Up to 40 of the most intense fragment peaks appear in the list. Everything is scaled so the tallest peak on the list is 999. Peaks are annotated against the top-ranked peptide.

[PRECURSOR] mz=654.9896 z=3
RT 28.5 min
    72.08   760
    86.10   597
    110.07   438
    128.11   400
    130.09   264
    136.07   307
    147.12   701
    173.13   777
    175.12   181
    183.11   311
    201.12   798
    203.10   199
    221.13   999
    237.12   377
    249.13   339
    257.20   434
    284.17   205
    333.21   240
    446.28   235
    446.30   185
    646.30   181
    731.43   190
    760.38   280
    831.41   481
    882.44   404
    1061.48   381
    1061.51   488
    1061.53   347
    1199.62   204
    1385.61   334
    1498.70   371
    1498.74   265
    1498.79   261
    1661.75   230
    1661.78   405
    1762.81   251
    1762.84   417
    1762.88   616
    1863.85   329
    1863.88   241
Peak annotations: 72.08 -> Imm-V, 86.10 -> Imm-L/I, 110.07 -> Imm-H, 136.07 -> Imm-Y, 147.12 -> y1, 173.13 -> a2, 183.11 -> b2-H2O, 201.12 -> b2, 203.10 -> internal-TT, 333.21 -> y3, 446.30 -> y4, 731.43 -> y7, 831.41 -> y15(2+), 1498.74 -> y14, 1661.78 -> y15, 1762.84 -> y16, 1863.88 -> y17
Top candidate: VTTYLADHDTDGLDISVK (probable, 90%)
Modifications: none | Elemental formula: C85H135N21O32 | Calculated mass: 1961.9582 Da | Error: -5.7 ppm | Share of listed intensity explained: 47% | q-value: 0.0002 | Protein match: Isocitrate dehydrogenase [NADP] (SGL43_07311, A0ABM9H9B3) | Taxon: Streptomyces globisporus

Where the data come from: Biological source: Streptomyces globisporus. Digested with trypsin. MS used: TripleTOF 5600.